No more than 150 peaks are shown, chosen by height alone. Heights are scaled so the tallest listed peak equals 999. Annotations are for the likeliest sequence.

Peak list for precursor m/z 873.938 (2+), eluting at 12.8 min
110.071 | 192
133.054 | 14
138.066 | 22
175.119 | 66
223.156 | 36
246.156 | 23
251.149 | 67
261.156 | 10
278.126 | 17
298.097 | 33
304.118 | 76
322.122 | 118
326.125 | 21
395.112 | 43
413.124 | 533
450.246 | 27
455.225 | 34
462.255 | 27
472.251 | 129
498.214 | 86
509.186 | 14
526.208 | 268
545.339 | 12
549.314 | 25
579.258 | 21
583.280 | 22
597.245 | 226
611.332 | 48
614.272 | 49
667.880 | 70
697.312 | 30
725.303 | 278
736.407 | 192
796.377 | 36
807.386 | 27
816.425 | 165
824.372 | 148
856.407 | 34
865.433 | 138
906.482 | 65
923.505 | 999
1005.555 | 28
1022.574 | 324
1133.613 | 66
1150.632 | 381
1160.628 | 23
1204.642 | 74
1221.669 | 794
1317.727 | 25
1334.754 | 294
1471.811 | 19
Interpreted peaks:
y1: 175.12
y2: 246.16
y5: 545.34
y8: 923.51
y8++: 462.26
y9: 1022.57
y10: 1150.63
y11: 1221.67
y12: 1334.75
y12++: 667.88
y13: 1471.81
y13++: 736.41
y14++: 816.43
b3: 413.12
b4: 526.21
b5: 597.25
b6: 725.30
b7: 824.37
y8-NH3: 906.48
y9-NH3: 1005.56
y10-NH3: 1133.61
y11-NH3: 1204.64
y12-NH3: 1317.73
b3-H2O: 395.11
a4: 498.21
a6: 697.31
a7: 796.38
prec-NH3++: 865.43
internal HL-CO: 223.16
internal HL: 251.15
internal C[Carbamidomethyl]H: 298.10
internal HLAQ: 450.25
immonium H: 110.07
Sequences that fit:
- DC[Carbamidomethyl]HLAQVPSH[Carbamidomethyl]TVVAR, 0.70

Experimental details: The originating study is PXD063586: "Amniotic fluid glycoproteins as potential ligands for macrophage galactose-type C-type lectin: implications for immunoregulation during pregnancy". The sample is from Homo sapiens. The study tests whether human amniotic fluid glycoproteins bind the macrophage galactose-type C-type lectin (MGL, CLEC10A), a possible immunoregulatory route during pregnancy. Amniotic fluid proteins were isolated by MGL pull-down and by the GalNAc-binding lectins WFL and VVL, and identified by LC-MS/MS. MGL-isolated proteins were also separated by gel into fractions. The sample: material: amniotic fluid. Proteins were cut into peptides with trypsin. Spectra from Orbitrap Exploris 480.